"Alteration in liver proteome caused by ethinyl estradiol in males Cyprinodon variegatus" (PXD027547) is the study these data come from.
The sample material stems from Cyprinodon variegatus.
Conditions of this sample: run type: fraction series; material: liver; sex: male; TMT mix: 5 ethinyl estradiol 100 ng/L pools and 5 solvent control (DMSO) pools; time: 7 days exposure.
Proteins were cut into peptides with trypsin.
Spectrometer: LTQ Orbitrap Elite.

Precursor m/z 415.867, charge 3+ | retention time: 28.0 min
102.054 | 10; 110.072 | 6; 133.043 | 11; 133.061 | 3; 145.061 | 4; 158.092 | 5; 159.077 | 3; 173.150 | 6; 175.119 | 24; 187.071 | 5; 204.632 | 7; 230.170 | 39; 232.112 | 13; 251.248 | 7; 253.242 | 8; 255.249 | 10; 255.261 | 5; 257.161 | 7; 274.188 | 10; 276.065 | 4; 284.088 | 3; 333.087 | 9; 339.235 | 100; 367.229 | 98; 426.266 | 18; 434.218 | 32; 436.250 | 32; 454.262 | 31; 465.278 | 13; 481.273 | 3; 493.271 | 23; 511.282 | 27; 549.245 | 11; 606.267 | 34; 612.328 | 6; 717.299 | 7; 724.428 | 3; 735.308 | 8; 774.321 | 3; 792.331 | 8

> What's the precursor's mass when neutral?
Using (m/z − 1.00728) × 3, the mass is 1244.579 Da.

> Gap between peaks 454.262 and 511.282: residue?
The separation is 57.020, consistent with glycine (G) at residue mass 57.021.

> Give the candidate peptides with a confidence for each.
  [TMT6plex]-HSGEGDC[Carbamidomethyl]VR	firm, 99%

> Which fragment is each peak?
y1 175.119, y2 274.188, y3 434.218, y4 549.245, y5 606.267, y6 735.308, y7 792.331, b1 367.229, b2 454.262, b3 511.282, y1-NH3 158.092, y2-NH3 257.161, y6-H2O 717.299, y7-H2O 774.321, b2-H2O 436.250, b3-H2O 493.271, a1 339.235, a2 426.266, internal-SG 145.061, internal-GE-CO 159.077, internal-GE 187.071, internal-DC[Carbamidomethyl] 276.065, internal-GDC[Carbamidomethyl] 333.087, imm(E) 102.054, imm(H) 110.072, imm(C(cam)) 133.043, intact tag 230.170

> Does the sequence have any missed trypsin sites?
No site was missed.

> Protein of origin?
Fumarylacetoacetate hydrolase domain containing 2A (A0A3Q2FGK7), residues 40 to 48.

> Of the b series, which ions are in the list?
b1, b2 and b3.

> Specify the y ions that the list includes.
y1, y2, y3, y4, y5, y6 and y7.